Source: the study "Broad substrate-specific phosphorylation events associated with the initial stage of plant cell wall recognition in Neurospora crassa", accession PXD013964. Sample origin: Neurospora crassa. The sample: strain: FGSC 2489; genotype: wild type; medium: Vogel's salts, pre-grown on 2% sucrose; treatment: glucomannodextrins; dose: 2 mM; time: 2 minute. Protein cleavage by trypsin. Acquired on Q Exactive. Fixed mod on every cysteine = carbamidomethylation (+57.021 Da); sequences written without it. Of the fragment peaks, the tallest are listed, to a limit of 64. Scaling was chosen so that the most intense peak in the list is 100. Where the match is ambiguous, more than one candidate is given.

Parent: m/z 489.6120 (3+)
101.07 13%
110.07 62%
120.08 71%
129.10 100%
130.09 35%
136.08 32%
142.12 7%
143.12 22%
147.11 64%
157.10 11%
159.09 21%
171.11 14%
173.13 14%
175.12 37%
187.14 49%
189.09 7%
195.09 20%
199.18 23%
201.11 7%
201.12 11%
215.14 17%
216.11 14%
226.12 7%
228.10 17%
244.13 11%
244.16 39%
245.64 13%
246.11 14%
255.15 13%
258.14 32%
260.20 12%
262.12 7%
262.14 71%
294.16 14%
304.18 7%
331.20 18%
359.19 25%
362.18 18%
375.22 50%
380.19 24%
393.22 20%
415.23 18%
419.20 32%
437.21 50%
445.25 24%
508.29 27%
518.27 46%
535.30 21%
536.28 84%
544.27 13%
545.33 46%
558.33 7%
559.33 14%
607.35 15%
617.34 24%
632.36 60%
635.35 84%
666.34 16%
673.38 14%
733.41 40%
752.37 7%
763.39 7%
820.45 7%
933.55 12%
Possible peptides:
#1 ELHGVVVTSGLIDK [99%]
Modified residues: none
Formula: C65H111N17O21
Monoisotopic mass: 1465.8140 Da
Cleavages seen: 10 of 13
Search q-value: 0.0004
Species: Neurospora crassa
Observed mass: 1465.814 Da
Stretches of unproven order: E1-H3, G10-L11
Assigned peaks: 129.10 y1-18, 536.28 b5, 635.35 b6, 262.14 y2, 147.11 y1, 110.07 Imm-H, 632.36 y6, 437.21 b4, 375.22 y3, 545.33 y5, 518.27 b5-18, 733.41 y7, 130.09 y1-17, 419.20 b4-18, 258.14 internal SGL, 508.29 a5, 359.19 internal TSGL, 380.19 b3, 617.34 b6-18, 143.12 internal GL-28, 195.09 internal HG, 393.22 internal HGVV, 362.18 b3-18, 215.14 a2, 228.10 internal TSG-18, 607.35 a6, 171.11 internal GL, 173.13 internal VT-28, 246.11 internal TSG, 294.16 internal HGV, 201.12 internal VT, 157.10 internal GV, 244.13 y2-18, 189.09 internal TS